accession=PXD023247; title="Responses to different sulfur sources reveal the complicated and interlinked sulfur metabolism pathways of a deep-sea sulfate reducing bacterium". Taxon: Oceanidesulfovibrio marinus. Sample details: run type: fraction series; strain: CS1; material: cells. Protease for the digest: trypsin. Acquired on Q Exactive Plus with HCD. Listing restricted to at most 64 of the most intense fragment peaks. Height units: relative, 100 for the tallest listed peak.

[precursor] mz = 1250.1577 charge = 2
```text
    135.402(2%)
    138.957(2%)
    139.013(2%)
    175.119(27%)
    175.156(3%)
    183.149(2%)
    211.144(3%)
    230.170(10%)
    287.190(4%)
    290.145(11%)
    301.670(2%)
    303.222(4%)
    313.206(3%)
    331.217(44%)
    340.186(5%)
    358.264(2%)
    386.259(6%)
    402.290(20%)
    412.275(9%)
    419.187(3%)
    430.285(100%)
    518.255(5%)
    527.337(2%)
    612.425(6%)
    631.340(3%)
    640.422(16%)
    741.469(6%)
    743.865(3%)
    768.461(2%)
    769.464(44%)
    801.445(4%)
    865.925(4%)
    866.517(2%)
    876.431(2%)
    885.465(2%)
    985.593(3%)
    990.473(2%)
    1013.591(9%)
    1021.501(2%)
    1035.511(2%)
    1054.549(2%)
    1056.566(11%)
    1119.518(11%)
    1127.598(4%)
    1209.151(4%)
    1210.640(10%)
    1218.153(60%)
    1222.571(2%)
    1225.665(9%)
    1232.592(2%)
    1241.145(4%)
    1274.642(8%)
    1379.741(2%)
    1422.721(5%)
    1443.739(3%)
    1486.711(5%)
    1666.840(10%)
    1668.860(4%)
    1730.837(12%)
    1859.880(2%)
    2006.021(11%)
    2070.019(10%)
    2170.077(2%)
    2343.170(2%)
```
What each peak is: y1 175.119, y2 290.145, y3 419.187, y4 518.255, y5 631.340, y7 801.445, y10 1056.566, y11 1127.598, y12 1274.642, y14 1486.711, y14^2 743.865, y16 1730.837, y16^2 865.925, y17 1859.880, y19 2070.019, y19^2 1035.511, b1 331.217, b2 430.285, b3 527.337, b4 640.422, b5 769.464, b6 866.517, b7 1013.591, b9 1225.665, b11 1443.739, y8-NH3 885.465, y12-CH4SO 1210.640, y14-CH4SO 1422.721, y16-CH4SO 1666.840, y19-CH4SO 2006.021, b2-H2O 412.275, b11-CH4SO 1379.741, a1 303.222, a2 402.290, a4 612.425, a5 741.469, a7 985.593, prec-CH4SO^2 1218.153, prec-H2O^2 1241.145, internal PI-CO 183.149, internal PI 211.144, internal PIE 340.186, whole tag 230.170
Sequence: [TMT6plex]-TVPIEPFPDM[Oxidation]APGTGIIVEDR - 99%
Mods: a TMT 6/10/11-plex tag on the N-terminus and oxidation on M10
Error: +3.2 ppm
Explained intensity: 89%
Cleavages seen: 16 of 20
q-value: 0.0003
Protein match: Uncharacterized protein (DQK91_06460, A0A6P1ZJQ5)
Residues whose order the peaks leave open: P8-D9, P12-T14, G15-I16